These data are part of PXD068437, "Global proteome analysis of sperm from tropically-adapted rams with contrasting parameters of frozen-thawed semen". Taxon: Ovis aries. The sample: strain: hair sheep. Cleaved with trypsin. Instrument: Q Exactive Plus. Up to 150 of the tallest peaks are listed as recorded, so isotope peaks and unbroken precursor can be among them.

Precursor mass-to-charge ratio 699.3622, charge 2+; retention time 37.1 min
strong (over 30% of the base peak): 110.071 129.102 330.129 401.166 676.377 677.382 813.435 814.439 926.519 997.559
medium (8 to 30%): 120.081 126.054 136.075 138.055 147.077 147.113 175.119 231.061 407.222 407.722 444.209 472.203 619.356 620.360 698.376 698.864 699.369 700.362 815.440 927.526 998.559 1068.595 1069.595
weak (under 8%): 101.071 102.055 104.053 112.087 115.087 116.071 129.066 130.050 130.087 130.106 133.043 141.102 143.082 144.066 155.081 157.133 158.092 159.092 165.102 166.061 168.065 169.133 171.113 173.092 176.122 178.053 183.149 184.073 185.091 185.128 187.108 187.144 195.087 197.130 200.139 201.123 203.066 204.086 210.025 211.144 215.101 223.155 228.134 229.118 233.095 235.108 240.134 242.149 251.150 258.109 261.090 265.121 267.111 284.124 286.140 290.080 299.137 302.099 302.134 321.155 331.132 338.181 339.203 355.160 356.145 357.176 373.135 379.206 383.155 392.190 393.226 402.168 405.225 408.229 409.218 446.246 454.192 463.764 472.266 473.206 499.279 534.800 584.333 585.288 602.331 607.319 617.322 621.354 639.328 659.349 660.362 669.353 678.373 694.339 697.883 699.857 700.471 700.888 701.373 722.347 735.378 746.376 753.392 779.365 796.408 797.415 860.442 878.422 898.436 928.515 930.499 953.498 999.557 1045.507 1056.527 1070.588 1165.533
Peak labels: {"175.119": "y1 +R", "338.181": "y2 +Y", "409.218": "y3 +A", "619.356": "y5 +PI", "676.377": "y6 +G", "813.435": "y7 +H", "407.222": "y7 2+", "926.519": "y8 +L", "463.764": "y8 2+", "997.559": "y9 +A", "499.279": "y9 2+", "1068.595": "y10 +A", "534.800": "y10 2+", "584.333": "y11 2+ +V", "231.061": "b2 +DD", "330.129": "b3 +V", "401.166": "b4 +A", "472.203": "b5 +A", "585.288": "b6 +L", "722.347": "b7 +H", "779.365": "b8 +G", "158.092": "y1-NH3", "321.155": "y2-NH3", "392.190": "y3-NH3", "602.331": "y5-NH3", "659.349": "y6-NH3", "796.408": "y7-NH3", "383.155": "b4-H2O", "454.192": "b5-H2O", "203.066": "a2", "302.134": "a3", "444.209": "a5", "115.087": "int AA-CO", "143.082": "int AA", "155.081": "int GP", "157.133": "int AL-CO", "171.113": "int VA", "183.149": "int PI-CO", "185.128": "int AL", "187.108": "int DV-CO", "195.087": "int HG", "211.144": "int PI", "215.101": "int DV", "223.155": "int LH-CO", "235.108": "int AY", "242.149": "int VAA", "251.150": "int LH", "286.140": "int DVA", "339.203": "int GPIA", "357.176": "int DVAA", "379.206": "int ALHG", "393.226": "int AALH", "405.225": "int LHGP", "110.071": "imm. H", "112.087": "imm. R-NH3", "136.075": "imm. Y", "176.122": "y1 iso1", "331.132": "b3 iso1", "402.168": "b4 iso1", "407.722": "y7 2+ iso1", "473.206": "b5 iso1", "620.360": "y5 iso1", "677.382": "y6 iso1", "797.415": "y7-NH3 iso1", "814.439": "y7 iso1", "815.440": "y7 iso2", "927.526": "y8 iso1", "998.559": "y9 iso1", "999.557": "y9 iso2", "1069.595": "y10 iso1"}
Likeliest peptide: DDVAALHGPIAYR
Probability: 99%
Molecular formula: C62H96N18O19; Monoisotopic mass: 1396.7099 Da; Mass error: -0.0 ppm; Intensity explained: 66%; Neutral mass: 1396.710 Da; Specificity: one end was not made by the enzyme; Residues the ladder does not order: P9-I10